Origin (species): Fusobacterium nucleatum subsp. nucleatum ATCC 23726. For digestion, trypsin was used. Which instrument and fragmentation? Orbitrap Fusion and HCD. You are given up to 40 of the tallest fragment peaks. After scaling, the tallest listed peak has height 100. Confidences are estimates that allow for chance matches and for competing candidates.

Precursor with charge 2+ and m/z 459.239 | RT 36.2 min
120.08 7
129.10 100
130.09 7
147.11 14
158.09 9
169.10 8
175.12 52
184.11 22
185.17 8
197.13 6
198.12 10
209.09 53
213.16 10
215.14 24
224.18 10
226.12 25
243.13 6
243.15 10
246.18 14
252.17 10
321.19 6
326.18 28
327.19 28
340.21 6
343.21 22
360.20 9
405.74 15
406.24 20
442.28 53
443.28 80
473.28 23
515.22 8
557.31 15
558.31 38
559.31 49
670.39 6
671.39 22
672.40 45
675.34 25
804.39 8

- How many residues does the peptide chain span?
  It has 8 residues.

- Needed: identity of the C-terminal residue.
  R, arginine.

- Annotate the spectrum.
  175.12  y1
360.20  y3
473.28  y4
675.34  y6
804.39  y7
243.13  b2
158.09  y1-NH3
215.14  a2

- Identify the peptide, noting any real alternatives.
  LESDIANR
Assignment confidence: near certain, 99%
Other possibilities: none in contention

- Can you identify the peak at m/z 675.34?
  The m/z 675.34 peak is y6, meaning the last 6 residues (SDIANR), charge 1+.

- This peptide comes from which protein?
  DNA primase (dnaG, D5RBS5), residues 478 to 485.